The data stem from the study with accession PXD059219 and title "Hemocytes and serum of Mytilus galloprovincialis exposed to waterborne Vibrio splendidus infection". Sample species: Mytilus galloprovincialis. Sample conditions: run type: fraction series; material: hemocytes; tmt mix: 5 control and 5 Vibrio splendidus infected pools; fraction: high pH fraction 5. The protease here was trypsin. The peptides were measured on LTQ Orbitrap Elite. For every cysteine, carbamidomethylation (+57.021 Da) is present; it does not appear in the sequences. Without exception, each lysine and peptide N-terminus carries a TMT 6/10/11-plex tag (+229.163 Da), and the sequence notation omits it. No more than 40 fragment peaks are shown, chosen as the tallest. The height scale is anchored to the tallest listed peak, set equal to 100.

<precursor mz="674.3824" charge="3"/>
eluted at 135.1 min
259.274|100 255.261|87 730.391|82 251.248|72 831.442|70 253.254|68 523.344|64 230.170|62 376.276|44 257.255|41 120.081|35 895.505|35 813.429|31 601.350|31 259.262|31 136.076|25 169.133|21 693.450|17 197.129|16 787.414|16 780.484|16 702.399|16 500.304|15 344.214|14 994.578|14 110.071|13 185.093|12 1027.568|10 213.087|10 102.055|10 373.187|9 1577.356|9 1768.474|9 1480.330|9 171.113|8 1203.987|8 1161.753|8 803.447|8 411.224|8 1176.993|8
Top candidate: NVGTETPVVDSGLFK
Estimated confidence: almost certain, 99%
Modified residues: only the fixed ones; Elemental formula: C85[13C]8H151N19[15N]2O28; Monoisotopic mass: 2020.1247 Da; Precursor error: +0.4 ppm; Explained intensity: 54%; Bond coverage: 11 of 14; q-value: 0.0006; Protein: Tetraspanin (MGAL_10B002693, A0A8B6F9W7); Residues: 204-218; Protein's organism: Mytilus galloprovincialis; Neutral mass: 2020.125 Da
Peak identities: 376.28 -> y1, 523.34 -> y2, 693.45 -> y4, 780.48 -> y5, 895.51 -> y6, 994.58 -> y7, 344.21 -> b1, 500.30 -> b3, 601.35 -> b4, 730.39 -> b5, 831.44 -> b6, 1027.57 -> b8, 813.43 -> b6-H2O, 702.40 -> a5, 803.45 -> a6, 169.13 -> internal PV-CO, 171.11 -> internal GL, 197.13 -> internal PV, 411.22 -> internal PVVD, 102.06 -> imm. E, 120.08 -> imm. F, 230.17 -> tag ion